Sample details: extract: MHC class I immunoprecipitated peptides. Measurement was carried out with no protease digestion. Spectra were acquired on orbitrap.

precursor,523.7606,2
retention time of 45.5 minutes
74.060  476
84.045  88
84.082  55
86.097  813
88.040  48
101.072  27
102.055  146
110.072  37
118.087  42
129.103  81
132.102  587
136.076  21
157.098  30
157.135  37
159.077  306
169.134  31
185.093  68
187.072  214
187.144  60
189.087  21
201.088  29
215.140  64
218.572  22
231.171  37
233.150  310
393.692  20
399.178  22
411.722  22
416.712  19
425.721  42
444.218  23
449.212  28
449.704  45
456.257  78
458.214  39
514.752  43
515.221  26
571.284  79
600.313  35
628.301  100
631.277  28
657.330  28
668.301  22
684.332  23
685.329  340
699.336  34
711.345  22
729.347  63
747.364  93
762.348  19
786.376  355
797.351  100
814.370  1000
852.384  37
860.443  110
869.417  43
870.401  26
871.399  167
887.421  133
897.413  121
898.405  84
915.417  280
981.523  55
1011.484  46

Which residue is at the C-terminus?
Leucine or isoleucine, L/I.

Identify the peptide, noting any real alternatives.
- DALRDNETL (0.99)

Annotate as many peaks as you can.
74.060 imm. T | 84.045 imm. E-H2O | 86.097 imm. L/I | 88.040 a1 | 102.055 imm. E | 132.102 y1 | 159.077 a2 | 187.072 b2 | 215.140 y2-H2O | 233.150 y2 | 399.178 b7-NH3++ | 449.704 b8-NH3++ | 456.257 b4 | 458.214 b8++ | 514.752 p-H2O++ | 515.221 internal RDNE | 571.284 b5 | 657.330 a6 | 668.301 b6-NH3 | 685.329 b6 | 729.347 y6-H2O | 747.364 y6 | 786.376 a7 | 797.351 b7-NH3 | 814.370 b7 | 860.443 y7 | 887.421 a8 | 897.413 b8-H2O | 915.417 b8

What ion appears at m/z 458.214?
Assignment for m/z 458.214: b8++, i.e. the first 8 residues (DALRDNET), charge 2+.

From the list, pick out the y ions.
y1, y2, y6 and y7.

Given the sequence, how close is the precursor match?
The theoretical m/z is 523.7593, which gives an error of +2.5 ppm.

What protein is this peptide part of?
Tropomodulin-3 (TMOD3, Q9NYL9), residues 277 to 285.